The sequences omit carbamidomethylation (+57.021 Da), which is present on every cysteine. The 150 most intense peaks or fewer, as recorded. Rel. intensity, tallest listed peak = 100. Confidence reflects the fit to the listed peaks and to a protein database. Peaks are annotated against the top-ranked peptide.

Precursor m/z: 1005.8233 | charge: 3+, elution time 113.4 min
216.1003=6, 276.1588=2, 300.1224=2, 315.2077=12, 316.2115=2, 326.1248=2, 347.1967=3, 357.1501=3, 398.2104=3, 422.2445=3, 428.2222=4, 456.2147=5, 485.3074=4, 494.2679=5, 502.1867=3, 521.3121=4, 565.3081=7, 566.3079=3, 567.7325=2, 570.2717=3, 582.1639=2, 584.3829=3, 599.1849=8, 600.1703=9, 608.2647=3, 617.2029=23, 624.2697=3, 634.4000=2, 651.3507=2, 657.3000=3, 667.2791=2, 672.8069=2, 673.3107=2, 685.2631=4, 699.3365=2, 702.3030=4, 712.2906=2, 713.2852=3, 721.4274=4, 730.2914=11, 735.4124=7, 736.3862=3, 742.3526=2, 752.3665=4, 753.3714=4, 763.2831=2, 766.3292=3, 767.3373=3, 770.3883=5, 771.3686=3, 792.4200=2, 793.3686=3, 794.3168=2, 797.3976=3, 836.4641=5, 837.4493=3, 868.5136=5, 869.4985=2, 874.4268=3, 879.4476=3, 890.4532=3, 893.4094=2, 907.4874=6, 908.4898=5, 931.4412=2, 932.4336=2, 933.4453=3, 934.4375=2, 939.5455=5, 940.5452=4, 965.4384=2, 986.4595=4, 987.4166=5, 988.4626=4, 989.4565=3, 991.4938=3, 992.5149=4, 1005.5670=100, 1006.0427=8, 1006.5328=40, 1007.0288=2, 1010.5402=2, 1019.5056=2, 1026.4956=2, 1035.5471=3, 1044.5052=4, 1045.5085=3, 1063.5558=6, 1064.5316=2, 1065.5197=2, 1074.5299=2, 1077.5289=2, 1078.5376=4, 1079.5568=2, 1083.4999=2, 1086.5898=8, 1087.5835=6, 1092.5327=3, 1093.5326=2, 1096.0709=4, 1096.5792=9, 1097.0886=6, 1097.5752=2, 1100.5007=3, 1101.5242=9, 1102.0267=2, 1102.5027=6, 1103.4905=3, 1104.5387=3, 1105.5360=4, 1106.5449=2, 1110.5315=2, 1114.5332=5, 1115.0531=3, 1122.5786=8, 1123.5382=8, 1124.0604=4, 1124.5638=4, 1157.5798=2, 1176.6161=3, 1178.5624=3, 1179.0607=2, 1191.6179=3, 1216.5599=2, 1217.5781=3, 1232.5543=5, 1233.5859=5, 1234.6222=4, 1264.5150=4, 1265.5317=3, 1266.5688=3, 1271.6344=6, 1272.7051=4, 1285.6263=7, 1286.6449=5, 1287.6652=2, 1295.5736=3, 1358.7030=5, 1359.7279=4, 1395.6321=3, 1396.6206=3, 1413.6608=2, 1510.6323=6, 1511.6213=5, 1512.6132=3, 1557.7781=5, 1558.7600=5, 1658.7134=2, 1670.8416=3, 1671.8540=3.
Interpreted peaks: 315.2077 y3 +PAK; 485.3074 y5 +GL; 584.3829 y6 +V; 721.4274 y7 +H; 868.5136 y8 +F; 939.5455 y9 +A; 1086.5898 y10 +F; 1358.7030 y13 +SGQ; 986.4595 y18++; 216.1003 b2 +NT; 797.3976 b7; 1510.6323 b13; 398.2104 b4-H2O; 608.2647 b11-NH3++; 316.2115 y3 isotope; 940.5452 y9 isotope
ID: NTLSLMHSCGMYDFSGQFAFHVGLPAK (good)
Theoretical neutral mass: 3014.3877 Da
Error: +20.0 ppm
Cleavages seen: 12 of 26
Neutral mass: 3014.448 Da

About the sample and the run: Organism(s): Homo sapiens. Sample conditions: strain: HK-2; material: cells. The peptides result from digestion with trypsin. Acquisition: HCD on Q Exactive.